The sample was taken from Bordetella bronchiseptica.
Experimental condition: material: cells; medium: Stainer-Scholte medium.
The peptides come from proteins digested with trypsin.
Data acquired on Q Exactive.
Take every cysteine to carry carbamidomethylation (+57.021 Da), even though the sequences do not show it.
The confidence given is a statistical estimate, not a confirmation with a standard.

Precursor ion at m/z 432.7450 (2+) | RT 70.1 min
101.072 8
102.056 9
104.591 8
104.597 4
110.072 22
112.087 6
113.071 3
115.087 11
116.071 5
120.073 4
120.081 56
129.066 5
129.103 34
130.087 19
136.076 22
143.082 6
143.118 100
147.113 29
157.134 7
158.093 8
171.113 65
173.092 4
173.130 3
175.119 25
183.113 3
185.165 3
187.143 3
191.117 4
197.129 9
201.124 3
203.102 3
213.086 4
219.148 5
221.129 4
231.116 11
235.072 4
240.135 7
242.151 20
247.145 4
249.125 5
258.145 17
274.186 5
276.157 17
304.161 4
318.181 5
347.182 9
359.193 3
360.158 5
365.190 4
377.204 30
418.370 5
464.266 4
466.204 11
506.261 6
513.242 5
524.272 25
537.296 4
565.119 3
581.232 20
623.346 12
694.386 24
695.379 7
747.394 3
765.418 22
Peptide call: VAAVFTEK 99%
Modifications: none
Theoretical neutral mass: 863.4753 Da
Explained intensity: 67%
Bonds covered: 7 of 7
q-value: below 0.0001
Protein: ATP-dependent Clp protease ATP-binding subunit ClpA (clpA, A0ABR4RFD2)
Position in protein: 693-700
Organism: Bordetella bronchiseptica
Neutral mass: 863.475 Da
Order not shown by the fragments: none
Fragment ions:
* 102.056 = immonium E
* 115.087 = int. AA-CO
* 120.081 = immonium F
* 129.103 = y1-H2O
* 130.087 = y1-NH3
* 143.082 = int. AA
* 143.118 = a2
* 147.113 = y1
* 171.113 = b2
* 219.148 = int. VF-CO
* 221.129 = int. FT-CO
* 231.116 = int. FT-H2O
* 242.151 = b3
* 247.145 = int. VF
* 249.125 = int. FT
* 258.145 = y2-H2O
* 276.157 = y2
* 318.181 = int. AVF
* 359.193 = y3-H2O
* 377.204 = y3
* 506.261 = y4-H2O
* 524.272 = y4
* 623.346 = y5
* 694.386 = y6
* 765.418 = y7